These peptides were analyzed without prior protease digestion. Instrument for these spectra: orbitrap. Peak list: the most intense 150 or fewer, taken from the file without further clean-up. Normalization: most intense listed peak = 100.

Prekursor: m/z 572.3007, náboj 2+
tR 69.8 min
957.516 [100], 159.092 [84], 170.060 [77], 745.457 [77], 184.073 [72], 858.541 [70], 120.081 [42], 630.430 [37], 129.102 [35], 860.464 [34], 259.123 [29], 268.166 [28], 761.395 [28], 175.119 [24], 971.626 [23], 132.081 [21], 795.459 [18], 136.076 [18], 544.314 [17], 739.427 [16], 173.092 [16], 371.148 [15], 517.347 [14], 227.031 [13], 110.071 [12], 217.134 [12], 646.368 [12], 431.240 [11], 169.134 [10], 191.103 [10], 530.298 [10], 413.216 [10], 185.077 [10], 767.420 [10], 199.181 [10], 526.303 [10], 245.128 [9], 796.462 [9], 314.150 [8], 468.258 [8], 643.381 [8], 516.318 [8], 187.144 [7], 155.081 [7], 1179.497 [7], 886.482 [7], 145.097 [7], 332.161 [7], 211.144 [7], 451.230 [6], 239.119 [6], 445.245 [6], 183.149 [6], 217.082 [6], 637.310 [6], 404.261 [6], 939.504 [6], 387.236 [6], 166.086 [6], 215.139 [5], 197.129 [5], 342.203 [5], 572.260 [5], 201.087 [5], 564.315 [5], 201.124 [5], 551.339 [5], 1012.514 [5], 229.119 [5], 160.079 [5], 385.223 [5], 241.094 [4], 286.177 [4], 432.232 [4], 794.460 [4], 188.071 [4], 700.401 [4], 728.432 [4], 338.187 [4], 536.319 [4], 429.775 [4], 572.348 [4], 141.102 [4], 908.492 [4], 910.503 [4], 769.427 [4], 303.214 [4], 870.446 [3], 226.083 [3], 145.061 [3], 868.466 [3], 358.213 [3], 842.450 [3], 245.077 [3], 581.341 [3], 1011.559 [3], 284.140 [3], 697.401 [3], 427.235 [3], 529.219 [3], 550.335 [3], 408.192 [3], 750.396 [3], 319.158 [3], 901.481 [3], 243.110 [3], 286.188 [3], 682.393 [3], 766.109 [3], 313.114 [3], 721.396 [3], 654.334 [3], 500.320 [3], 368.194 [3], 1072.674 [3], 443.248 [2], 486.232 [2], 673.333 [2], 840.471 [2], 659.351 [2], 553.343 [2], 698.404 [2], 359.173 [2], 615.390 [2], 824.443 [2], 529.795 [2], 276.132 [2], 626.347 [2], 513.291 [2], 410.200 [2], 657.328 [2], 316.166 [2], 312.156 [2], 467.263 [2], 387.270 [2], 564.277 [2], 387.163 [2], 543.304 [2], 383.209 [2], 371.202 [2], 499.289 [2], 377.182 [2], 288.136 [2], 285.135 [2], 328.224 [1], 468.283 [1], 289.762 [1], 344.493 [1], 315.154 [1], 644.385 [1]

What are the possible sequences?
WPVDRLWTA
Match confidence: 99%

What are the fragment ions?
159.092 -> imm. W, 173.092 -> y2-H2O, 191.103 -> y2, 284.140 -> b2, 312.156 -> internal PVD, 319.158 -> b5-NH3++, 359.173 -> y3-H2O, 371.202 -> internal VDR, 377.182 -> y3, 383.209 -> b3, 385.223 -> internal DRL, 468.258 -> internal PVDR, 581.341 -> internal PVDRL, 637.310 -> b5-NH3, 646.368 -> y5, 654.334 -> b5, 739.427 -> a6, 750.396 -> b6-NH3, 761.395 -> y6, 767.420 -> b6, 842.450 -> y7-H2O, 860.464 -> y7, 939.504 -> y8-H2O, 957.516 -> y8
Likely interfering peptide: ATIIDILTKR (2+), giving 175.119 -> y1, 286.177 -> b3, 303.214 -> y2, 404.261 -> y3, 517.347 -> y4, 630.430 -> y5, 745.457 -> y6, 858.541 -> y7, 971.626 -> y8, 1072.674 -> y9